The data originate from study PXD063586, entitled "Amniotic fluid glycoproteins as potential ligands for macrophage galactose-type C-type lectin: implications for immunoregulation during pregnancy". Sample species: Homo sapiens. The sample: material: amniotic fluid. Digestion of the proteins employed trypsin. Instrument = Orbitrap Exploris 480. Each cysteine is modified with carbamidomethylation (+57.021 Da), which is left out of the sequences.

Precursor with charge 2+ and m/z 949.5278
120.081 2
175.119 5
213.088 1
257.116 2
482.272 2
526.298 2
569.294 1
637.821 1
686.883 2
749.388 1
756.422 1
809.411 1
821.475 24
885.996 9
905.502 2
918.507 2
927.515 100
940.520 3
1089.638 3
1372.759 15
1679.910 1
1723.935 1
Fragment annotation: 175.12 y1 +R, 1089.64 y9, 1372.76 y12 +PGE, 686.88 y12 2+, 821.48 y14 2+ +LR, 886.00 y15 2+ +E, 257.12 b2 +(+26.02)-TE, 526.30 b4 +LR, 809.41 b7 +PGE, 569.29 b10 2+ +TLN, 749.39 b13 2+ +VNF, 1723.94 b15 +LL, 756.42 y13-NH3 2+, 940.52 precursor-H2O 2+, 120.08 imm(F)
Candidate sequences:
1) (+26.02)-TELRPGETLNVNFLLR (0.35)
2) none of these (0.65)
Observed mass: 1897.041 Da